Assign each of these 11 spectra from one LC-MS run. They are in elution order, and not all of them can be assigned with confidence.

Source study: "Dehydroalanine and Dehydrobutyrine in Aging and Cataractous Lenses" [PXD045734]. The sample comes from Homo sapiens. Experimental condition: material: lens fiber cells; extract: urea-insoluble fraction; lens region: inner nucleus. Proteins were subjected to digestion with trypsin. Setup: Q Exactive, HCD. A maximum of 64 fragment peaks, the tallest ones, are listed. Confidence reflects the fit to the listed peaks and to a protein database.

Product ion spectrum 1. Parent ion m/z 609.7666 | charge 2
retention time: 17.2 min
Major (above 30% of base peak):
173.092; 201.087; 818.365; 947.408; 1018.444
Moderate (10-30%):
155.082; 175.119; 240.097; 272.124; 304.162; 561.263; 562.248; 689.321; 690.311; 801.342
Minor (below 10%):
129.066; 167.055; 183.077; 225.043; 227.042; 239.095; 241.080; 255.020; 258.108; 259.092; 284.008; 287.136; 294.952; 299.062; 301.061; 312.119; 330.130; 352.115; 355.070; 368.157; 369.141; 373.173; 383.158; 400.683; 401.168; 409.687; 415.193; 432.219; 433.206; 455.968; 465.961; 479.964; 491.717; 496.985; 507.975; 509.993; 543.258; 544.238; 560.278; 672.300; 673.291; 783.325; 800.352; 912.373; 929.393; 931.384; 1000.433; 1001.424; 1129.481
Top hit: AEAEQQ(deam)QQ(deam)ER
Estimated probability: 25%
Next best: AEAEQQ(deam)Q(deam)QER - 20%; AEAEQ(deam)QQQ(deam)ER - 20%; AEAEQ(deam)QQ(deam)QER - 15%; another sequence or form - 20%
The fragments leave the site open.
Taxon: Homo sapiens
Fragment annotation, taking the likeliest candidate: 201.087 -> b2; 173.092 -> a2; 1018.444 -> y8; 818.365 -> y6; 947.408 -> y7; 272.124 -> b3; 175.119 -> y1; 304.162 -> y2; 690.311 -> y5; 240.097 -> int. EQ-H2O; 801.342 -> y6-NH3; 561.263 -> y4; 800.352 -> y6-H2O; 433.206 -> y3; 929.393 -> y7-H2O; 330.130 -> int. EAE; 672.300 -> y5-H2O; 183.077 -> b2-H2O; 401.168 -> b4; 400.683 -> y6-H2O++; 1001.424 -> y8-NH3; 258.108 -> int. EQ; 312.119 -> int. EAE-H2O; 415.193 -> y3-H2O; 544.238 -> y4-NH3; 373.173 -> a4; 259.092 -> int. Q(deam)E; 1129.481 -> y9-H2O; 409.687 -> y6++; 383.158 -> b4-H2O; 543.258 -> y4-H2O; 287.136 -> y2-NH3; 1000.433 -> y8-H2O

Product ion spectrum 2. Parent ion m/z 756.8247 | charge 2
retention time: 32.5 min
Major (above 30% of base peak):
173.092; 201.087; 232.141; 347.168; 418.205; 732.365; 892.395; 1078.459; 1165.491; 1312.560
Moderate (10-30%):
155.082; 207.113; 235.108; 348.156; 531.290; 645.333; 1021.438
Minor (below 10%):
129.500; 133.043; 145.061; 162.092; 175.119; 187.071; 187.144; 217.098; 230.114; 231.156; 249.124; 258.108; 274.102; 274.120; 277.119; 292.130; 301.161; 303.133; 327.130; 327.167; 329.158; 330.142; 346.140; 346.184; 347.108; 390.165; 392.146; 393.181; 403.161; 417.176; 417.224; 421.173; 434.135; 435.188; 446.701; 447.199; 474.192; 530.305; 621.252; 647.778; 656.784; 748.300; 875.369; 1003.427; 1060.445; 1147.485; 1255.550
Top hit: AEFSGEC(cam)SNLAD(cam)R
Estimated probability: 55%
Next best: another sequence or form - 45%
Fragment annotation: 201.087 -> b2; 1165.491 -> y10; 1078.459 -> y9; 347.168 -> y2; 892.395 -> y7; 418.205 -> y3; 173.092 -> a2; 732.365 -> y6; 1312.560 -> y11; 235.108 -> int. FS; 1021.438 -> y8; 645.333 -> y5; 531.290 -> y4; 207.113 -> int. FS-CO; 348.156 -> b3; 329.158 -> y2-H2O; 1147.485 -> y10-H2O; 421.173 -> int. EFSG; 187.071 -> int. GE; 330.142 -> b3-H2O; 656.784 -> y11++; 274.120 -> int. FSG-H2O; 435.188 -> b4; 249.124 -> int. EF-CO; 274.102 -> int. SGE; 133.043 -> imm C(cam); 647.778 -> y11-H2O++; 1003.427 -> y8-H2O; 434.135 -> int. SGEC(cam); 875.369 -> y7-NH3; 145.061 -> int. SG; 1060.445 -> y9-H2O; 621.252 -> b6; 217.098 -> int. FS-H2O; 292.130 -> int. FSG; 277.119 -> int. EF; 446.701 -> y7++; 175.119 -> y1; 417.176 -> b4-H2O

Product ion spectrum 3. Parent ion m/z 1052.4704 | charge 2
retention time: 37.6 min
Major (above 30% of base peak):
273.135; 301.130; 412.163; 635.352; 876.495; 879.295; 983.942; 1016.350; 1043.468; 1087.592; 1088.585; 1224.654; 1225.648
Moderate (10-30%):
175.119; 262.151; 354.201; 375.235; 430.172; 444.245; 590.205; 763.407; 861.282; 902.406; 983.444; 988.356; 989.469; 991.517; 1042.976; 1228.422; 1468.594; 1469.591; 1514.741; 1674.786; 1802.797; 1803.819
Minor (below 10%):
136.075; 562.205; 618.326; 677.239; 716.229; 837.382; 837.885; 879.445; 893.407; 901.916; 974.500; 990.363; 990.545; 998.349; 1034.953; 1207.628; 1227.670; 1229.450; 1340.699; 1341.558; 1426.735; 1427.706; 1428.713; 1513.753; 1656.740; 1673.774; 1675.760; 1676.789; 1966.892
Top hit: HYEC(cam)SSDHPN(deam)LQPYLSR
Estimated probability: 98%
Next best: none
Share of listed intensity explained: 75%; Bond coverage: 14 of 16; Taxon: Homo sapiens; Order taken from the database: S6-D7, P13-Y14
Fragment annotation: 1088.585 -> y9; 301.130 -> b2; 635.352 -> y5; 879.295 -> b7; 1225.648 -> y10; 1016.350 -> b8; 273.135 -> a2; 1043.468 -> prec-H2O++; 876.495 -> y7; 412.163 -> b3-H2O; 983.942 -> y16++; 175.119 -> y1; 1803.819 -> y15; 1469.591 -> b12; 430.172 -> b3; 763.407 -> y6; 988.356 -> a8; 991.517 -> y8; 902.406 -> y15++; 1228.422 -> b10; 262.151 -> y2; 1674.786 -> y14; 590.205 -> b4; 1514.741 -> y13; 861.282 -> b7-H2O; 375.235 -> y3; 837.885 -> y14++; 998.349 -> b8-H2O; 893.407 -> y15-H2O++; 618.326 -> y5-NH3; 136.075 -> imm Y; 1966.892 -> y16; 677.239 -> b5; 1428.713 -> y12 isotope; 1427.706 -> y12; 1656.740 -> y14-H2O; 974.500 -> y8-NH3; 1207.628 -> y10-H2O

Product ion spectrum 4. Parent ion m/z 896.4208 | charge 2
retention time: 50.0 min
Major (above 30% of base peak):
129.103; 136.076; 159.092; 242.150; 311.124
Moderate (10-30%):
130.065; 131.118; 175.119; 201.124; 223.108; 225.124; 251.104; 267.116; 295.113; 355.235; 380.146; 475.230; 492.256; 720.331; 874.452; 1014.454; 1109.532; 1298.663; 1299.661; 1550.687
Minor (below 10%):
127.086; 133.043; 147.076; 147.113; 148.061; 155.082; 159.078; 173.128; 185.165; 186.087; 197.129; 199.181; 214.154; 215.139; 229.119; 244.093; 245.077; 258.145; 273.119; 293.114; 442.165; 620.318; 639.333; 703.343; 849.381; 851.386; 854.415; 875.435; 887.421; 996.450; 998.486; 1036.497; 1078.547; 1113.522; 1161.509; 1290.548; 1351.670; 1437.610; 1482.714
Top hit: IQIFEKGDFSGQMYE
Estimated probability: 99%
Next best: none
Share of listed intensity explained: 47%; Bond coverage: 7 of 14; Taxon: Homo sapiens; Order taken from the database: I1-Q2, E5-F9, S10-Q12
Fragment annotation: 242.150 -> b2; 136.076 -> imm Y; 311.124 -> y2; 355.235 -> b3; 267.116 -> int. MY-CO; 225.124 -> b2-NH3; 295.113 -> int. MY; 1550.687 -> y13; 1290.548 -> y11; 1437.610 -> y12; 1078.547 -> b9; 186.087 -> int. GQ; 214.154 -> a2; 148.061 -> y1; 442.165 -> y3; 258.145 -> int. EK; 293.114 -> y2-H2O; 887.421 -> prec-H2O++; 273.119 -> int. SGQ

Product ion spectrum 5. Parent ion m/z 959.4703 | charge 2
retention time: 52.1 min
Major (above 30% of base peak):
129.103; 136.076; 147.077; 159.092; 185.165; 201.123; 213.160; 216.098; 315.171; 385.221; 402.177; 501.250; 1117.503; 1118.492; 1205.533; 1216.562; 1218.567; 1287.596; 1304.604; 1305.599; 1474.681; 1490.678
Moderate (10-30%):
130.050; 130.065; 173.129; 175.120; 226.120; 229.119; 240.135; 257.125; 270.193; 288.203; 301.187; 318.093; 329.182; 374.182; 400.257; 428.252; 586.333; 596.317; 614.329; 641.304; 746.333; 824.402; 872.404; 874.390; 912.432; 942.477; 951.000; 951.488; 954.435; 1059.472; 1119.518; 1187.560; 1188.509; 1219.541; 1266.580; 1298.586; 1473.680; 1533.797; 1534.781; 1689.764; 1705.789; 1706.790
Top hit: VLSGAWVGFEHAGFQGQQ
Estimated probability: 90%
Next best: none
Share of listed intensity explained: 41%; Bond coverage: 6 of 17; Taxon: Homo sapiens; Order taken from the database: V1-L2, S3-A5, G8-E10, H11-Q17
Fragment annotation: 1205.533 -> y11; 159.092 -> imm W; 185.165 -> a2; 147.077 -> y1; 1305.599 -> y12 isotope; 1304.604 -> y12; 216.098 -> int. SGA; 213.160 -> b2; 402.177 -> int. SGAW; 1490.678 -> y13; 1706.790 -> y16 isotope; 1188.509 -> y11-NH3; 428.252 -> b5; 1705.789 -> y16; 130.050 -> y1-NH3; 614.329 -> b6; 329.182 -> int. LSGA; 872.404 -> y8; 586.333 -> a6; 257.125 -> y2-H2O; 596.317 -> b6-H2O; 400.257 -> a5

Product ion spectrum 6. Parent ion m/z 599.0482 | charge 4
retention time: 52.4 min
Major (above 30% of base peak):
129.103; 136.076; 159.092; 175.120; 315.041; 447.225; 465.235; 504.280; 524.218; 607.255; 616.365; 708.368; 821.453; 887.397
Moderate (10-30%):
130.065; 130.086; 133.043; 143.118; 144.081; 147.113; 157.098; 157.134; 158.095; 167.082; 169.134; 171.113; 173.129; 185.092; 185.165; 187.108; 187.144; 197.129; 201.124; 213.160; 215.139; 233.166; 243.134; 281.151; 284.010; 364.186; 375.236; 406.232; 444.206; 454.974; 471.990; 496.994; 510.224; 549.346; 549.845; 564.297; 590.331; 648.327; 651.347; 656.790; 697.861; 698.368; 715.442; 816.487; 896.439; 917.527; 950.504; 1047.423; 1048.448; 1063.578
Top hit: RH(ox)EFTAEC(cam)PSVLELGFETVR
Estimated probability: 65%
Next best: another sequence or form - 35%
Fragment annotation: 708.368 -> y6; 175.120 -> y1; 447.225 -> int. ELGF; 607.255 -> b10-H2O++; 821.453 -> y7; 524.218 -> b8++; 887.397 -> b7; 504.280 -> y4; 950.504 -> y8; 651.347 -> y5; 656.790 -> b11-H2O++; 375.236 -> y3; 1047.423 -> b8; 133.043 -> imm C(cam); 444.206 -> b7++; 1063.578 -> y9; 158.095 -> y1-NH3

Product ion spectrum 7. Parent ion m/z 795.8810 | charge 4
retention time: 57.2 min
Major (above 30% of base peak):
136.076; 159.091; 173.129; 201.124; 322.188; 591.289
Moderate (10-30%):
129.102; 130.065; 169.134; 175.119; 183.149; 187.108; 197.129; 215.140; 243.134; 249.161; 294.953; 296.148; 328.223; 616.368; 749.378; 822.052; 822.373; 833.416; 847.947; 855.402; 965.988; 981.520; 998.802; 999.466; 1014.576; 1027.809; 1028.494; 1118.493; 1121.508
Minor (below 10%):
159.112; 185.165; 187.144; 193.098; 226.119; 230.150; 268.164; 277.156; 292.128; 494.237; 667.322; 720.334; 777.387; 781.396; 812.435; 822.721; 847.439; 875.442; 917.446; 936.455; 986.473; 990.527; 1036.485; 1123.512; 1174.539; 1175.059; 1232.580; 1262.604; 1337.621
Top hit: unassigned

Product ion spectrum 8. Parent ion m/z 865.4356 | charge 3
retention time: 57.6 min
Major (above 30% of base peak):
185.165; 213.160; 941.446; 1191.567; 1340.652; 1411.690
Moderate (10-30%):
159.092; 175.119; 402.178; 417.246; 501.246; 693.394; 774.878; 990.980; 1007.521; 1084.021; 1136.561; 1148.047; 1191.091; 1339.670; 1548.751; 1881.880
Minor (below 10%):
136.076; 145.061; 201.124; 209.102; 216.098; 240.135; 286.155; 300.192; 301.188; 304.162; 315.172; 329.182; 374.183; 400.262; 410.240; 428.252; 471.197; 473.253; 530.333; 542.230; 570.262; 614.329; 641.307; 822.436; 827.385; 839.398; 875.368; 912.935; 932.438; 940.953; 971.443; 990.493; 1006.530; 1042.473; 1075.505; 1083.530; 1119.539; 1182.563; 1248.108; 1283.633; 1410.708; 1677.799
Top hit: VLSGAWVGFEHAGFQ(deam)GQQ(deam)YILER
Estimated probability: 98%
Next best: none
Share of listed intensity explained: 83%; Bond coverage: 21 of 22; Taxon: Homo sapiens; Order taken from the database: G16-Q17
Fragment annotation: 185.165 -> a2; 1191.567 -> y21++; 213.160 -> b2; 1340.652 -> y11; 941.446 -> y16++; 1411.690 -> y12; 990.980 -> y17++; 159.092 -> imm W; 1084.021 -> y18++; 175.119 -> y1; 774.878 -> y13++; 1548.751 -> y13; 402.178 -> int. SGAW; 1007.521 -> y8; 1148.047 -> y20++; 1881.880 -> y16; 1136.561 -> y9; 417.246 -> y3; 693.394 -> y5; 216.098 -> int. SGA; 990.493 -> y8-NH3; 1283.633 -> y10; 1119.539 -> y19++; 304.162 -> y2; 329.182 -> int. LSGA; 1677.799 -> y14; 530.333 -> y4; 300.192 -> b3; 614.329 -> b6; 1248.108 -> y22++; 471.197 -> int. GFEH; 201.124 -> int. LS; 136.076 -> imm Y; 428.252 -> b5; 822.436 -> y6; 209.102 -> int. HA; 145.061 -> int. SG; 1182.563 -> y21-H2O++; 912.935 -> y15++; 1075.505 -> y18-NH3++; 286.155 -> y2-H2O; 839.398 -> y14++; 932.438 -> y16-H2O++; 410.240 -> b5-H2O

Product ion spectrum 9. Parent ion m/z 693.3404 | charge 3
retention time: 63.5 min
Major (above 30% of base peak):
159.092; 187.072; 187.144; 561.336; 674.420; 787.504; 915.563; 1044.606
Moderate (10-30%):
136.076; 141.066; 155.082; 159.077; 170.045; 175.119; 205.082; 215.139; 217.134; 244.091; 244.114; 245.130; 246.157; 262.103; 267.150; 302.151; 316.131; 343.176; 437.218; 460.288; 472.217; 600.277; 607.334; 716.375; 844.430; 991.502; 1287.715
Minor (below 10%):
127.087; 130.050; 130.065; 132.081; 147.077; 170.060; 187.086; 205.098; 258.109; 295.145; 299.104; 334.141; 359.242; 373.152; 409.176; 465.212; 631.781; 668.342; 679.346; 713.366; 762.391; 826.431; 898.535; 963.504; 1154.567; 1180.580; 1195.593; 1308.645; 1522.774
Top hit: TLGPFYPSRLFDQFFGEG
Estimated probability: 90%
Next best: none
Share of listed intensity explained: 27%; Bond coverage: 6 of 17; Taxon: Homo sapiens; Order taken from the database: T1-L2, G3-Y6, P7-Q13, E17-G18
Fragment annotation: 187.072 -> y2-H2O; 187.144 -> a2; 215.139 -> b2; 302.151 -> int. GPF; 262.103 -> y3; 205.082 -> y2; 136.076 -> imm Y; 716.375 -> int. PSRLFD; 316.131 -> int. FGE-H2O; 244.091 -> y3-H2O; 334.141 -> int. FGE; 1522.774 -> b13; 409.176 -> y4; 465.212 -> int. GPFY; 679.346 -> b6

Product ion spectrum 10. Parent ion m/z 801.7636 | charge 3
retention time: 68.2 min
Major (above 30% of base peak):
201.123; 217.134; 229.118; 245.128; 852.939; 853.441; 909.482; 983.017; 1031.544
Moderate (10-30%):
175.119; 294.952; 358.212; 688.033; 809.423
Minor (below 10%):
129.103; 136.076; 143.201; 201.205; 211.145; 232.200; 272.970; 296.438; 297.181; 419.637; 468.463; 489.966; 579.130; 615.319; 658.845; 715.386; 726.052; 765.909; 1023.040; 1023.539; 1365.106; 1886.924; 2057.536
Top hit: DLLPFLSSTISPYYRQSLFR
Estimated probability: 99%
Next best: none
Share of listed intensity explained: 87%; Bond coverage: 10 of 19; Taxon: Homo sapiens; Order taken from the database: D1-L2, S11-F19
Fragment annotation: 1031.544 -> y17++; 853.441 -> y14++ isotope; 229.118 -> b2; 201.123 -> a2; 909.482 -> y15++; 852.939 -> y14++; 245.128 -> int. PF; 217.134 -> int. PF-CO; 983.017 -> y16++; 175.119 -> y1; 809.423 -> y13++; 688.033 -> y17+++; 358.212 -> int. LPF; 765.909 -> y12++; 658.845 -> y10++; 715.386 -> y11++; 136.076 -> imm Y; 211.145 -> int. LP

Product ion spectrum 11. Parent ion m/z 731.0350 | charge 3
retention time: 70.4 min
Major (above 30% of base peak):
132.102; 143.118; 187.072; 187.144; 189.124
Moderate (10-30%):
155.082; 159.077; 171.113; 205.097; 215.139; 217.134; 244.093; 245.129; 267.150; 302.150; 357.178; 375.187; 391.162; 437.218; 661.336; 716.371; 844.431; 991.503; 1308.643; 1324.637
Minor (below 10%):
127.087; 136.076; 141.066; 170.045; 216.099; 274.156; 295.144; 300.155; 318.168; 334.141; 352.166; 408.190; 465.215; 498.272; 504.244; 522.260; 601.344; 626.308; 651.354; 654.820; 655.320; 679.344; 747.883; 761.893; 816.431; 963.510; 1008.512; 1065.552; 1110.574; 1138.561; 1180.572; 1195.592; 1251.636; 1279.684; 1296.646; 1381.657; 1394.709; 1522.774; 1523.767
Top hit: TLGPFYPSRLFDQFFGEGL
Estimated probability: 99%
Next best: none
Share of listed intensity explained: 74%; Bond coverage: 10 of 18; Taxon: Homo sapiens; Order taken from the database: T1-L2, G3-Y6, P7-F11
Fragment annotation: 189.124 -> y2; 187.144 -> a2; 132.102 -> y1; 187.072 -> int. GE; 244.093 -> int. DQ; 302.150 -> int. GPF; 155.082 -> int. GP; 215.139 -> b2; 716.371 -> int. PSRLFD; 245.129 -> int. PF; 357.178 -> y4-H2O; 217.134 -> int. PF-CO; 391.162 -> int. FDQ; 375.187 -> y4; 171.113 -> y2-H2O; 661.336 -> b6-H2O; 159.077 -> int. GE-CO; 267.150 -> int. FF-CO; 205.097 -> int. FG; 1523.767 -> b13 isotope; 1279.684 -> b11; 300.155 -> y3-H2O; 1522.774 -> b13; 334.141 -> int. FGE; 136.076 -> imm Y; 465.215 -> int. GPFY; 127.087 -> int. GP-CO; 761.893 -> b13++; 504.244 -> y5-H2O; 295.144 -> int. FF; 522.260 -> y5; 408.190 -> int. PFY; 498.272 -> b5-H2O; 1394.709 -> b12; 601.344 -> int. PSRLF; 651.354 -> a6; 679.344 -> b6; 747.883 -> y13-H2O++; 352.166 -> int. FFG; 216.099 -> int. DQ-CO; 318.168 -> y3